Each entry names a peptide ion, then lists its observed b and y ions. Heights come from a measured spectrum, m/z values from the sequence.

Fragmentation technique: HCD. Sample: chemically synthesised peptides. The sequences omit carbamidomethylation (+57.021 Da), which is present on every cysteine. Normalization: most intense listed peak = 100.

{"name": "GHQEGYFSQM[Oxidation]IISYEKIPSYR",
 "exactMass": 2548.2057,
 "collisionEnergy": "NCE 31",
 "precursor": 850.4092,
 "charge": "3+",
 "masses": [175.119, 195.088, 323.146, 338.182, 410.175, 425.214, 452.189, 453.691, 509.210, 517.720, 522.267, 528.280, 571.796, 591.238, 628.338, 635.351, 672.274, 758.397, 763.446, 819.342, 865.943, 892.489, 906.374, 939.477, 1034.433, 1049.519, 1055.552, 1114.041, 1142.584, 1178.070, 1181.468, 1255.668, 1294.552, 1368.752, 1407.636, 1515.788],
 "heights": [19.36, 67.72, 20.97, 1.61, 3.23, 3.23, 9.68, 4.84, 6.45, 4.84, 100.00, 1.61, 11.29, 14.51, 6.45, 27.42, 16.13, 4.84, 25.81, 12.90, 3.23, 25.81, 6.45, 6.45, 9.68, 3.23, 25.81, 3.23, 85.50, 4.84, 12.90, 40.33, 3.23, 14.51, 1.61, 3.23],
 "annotation": ["y1+", "b2+", "b3+", "y2+", "b7++", "y3+", "b4+", "b8++", "b5+", "b9++", "y4+", "y8++", "y9++", "b10++", "y10++", "y5+", "b6+", "y12++", "y6+", "b7+", "y14++", "y7+", "b8+", "y15++", "b9+", "y17++", "y8+", "y18++", "y9+", "y19++", "b10+", "y10+", "b11+", "y11+", "b12+", "y12+"]}

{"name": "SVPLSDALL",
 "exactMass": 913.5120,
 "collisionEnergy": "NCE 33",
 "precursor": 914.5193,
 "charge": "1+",
 "masses": [187.108, 245.186, 284.160, 518.282, 670.341, 728.419, 783.425],
 "heights": [7.00, 8.00, 16.00, 5.00, 11.00, 100.00, 6.00],
 "annotation": ["b2+", "y2+", "b3+", "y5+", "b7+", "y7+", "b8+"]}

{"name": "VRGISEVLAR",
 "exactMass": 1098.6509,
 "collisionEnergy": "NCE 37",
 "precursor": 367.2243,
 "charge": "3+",
 "masses": [175.119, 180.124, 246.156, 256.177, 313.198, 359.240, 426.282, 458.309, 513.314, 587.351, 642.357, 674.383, 741.425],
 "heights": [75.98, 1.00, 62.99, 10.00, 18.99, 100.00, 18.99, 40.99, 21.00, 7.00, 50.98, 2.00, 2.00],
 "annotation": ["y1+", "y3++", "y2+", "b2+", "b3+", "y3+", "b4+", "y4+", "b5+", "y5+", "b6+", "y6+", "b7+"]}

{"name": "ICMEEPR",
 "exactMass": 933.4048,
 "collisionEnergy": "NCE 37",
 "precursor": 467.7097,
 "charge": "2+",
 "masses": [175.119, 272.172, 274.122, 401.214, 530.257, 661.297, 821.328],
 "heights": [20.00, 100.00, 17.00, 11.00, 30.00, 66.02, 64.99],
 "annotation": ["y1+", "y2+", "b2+", "y3+", "y4+", "y5+", "y6+"]}

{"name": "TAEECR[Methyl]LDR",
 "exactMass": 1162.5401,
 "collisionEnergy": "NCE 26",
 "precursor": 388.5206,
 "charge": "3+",
 "masses": [173.092, 175.119, 367.192, 403.230, 431.714, 496.235, 531.753],
 "heights": [11.00, 8.00, 12.00, 1.00, 16.00, 100.00, 68.02],
 "annotation": ["b2+", "y1+", "y5++", "y3+", "y6++", "y7++", "y8++"]}

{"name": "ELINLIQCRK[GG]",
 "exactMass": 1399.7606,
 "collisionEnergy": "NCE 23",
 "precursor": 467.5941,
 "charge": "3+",
 "masses": [243.134, 261.156, 289.147, 353.177, 409.719, 466.261, 470.261, 523.282, 577.287, 579.824, 583.345, 705.346, 818.430],
 "heights": [83.98, 22.00, 13.00, 34.01, 89.99, 48.00, 10.00, 93.02, 28.00, 73.00, 21.00, 100.00, 29.00],
 "annotation": ["b2+", "y1+", "y3++", "y4++", "y5++", "y6++", "b4+", "y7++", "y3+", "y8++", "b5+", "y4+", "y5+"]}

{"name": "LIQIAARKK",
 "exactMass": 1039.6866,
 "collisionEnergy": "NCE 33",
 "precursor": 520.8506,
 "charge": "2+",
 "masses": [147.113, 227.175, 275.208, 287.195, 343.737, 355.234, 407.767, 431.309, 464.309, 468.318, 502.346, 573.383, 686.467, 766.493, 814.526, 894.588, 927.610],
 "heights": [9.00, 25.00, 3.00, 1.00, 1.00, 34.01, 30.00, 5.00, 21.00, 3.00, 17.00, 68.99, 70.02, 1.00, 100.00, 5.00, 5.00],
 "annotation": ["y1+", "b2+", "y2+", "y5++", "y6++", "b3+", "y7++", "y3+", "y8++", "b4+", "y4+", "y5+", "y6+", "b7+", "y7+", "b8+", "y8+"]}

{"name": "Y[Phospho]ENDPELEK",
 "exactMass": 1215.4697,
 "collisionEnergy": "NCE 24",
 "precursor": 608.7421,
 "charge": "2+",
 "masses": [147.113, 276.155, 373.080, 389.239, 487.122, 487.227, 518.282, 602.149, 615.335, 730.362, 828.245, 844.405, 941.329, 973.447, 1070.371],
 "heights": [20.00, 24.00, 68.99, 15.00, 10.00, 3.00, 5.00, 30.00, 95.02, 37.01, 5.00, 100.00, 11.00, 8.00, 15.00],
 "annotation": ["y1+", "y2+", "b2+", "y3+", "b3+", "y8++", "y4+", "b4+", "y5+", "y6+", "b6+", "y7+", "b7+", "y8+", "b8+"]}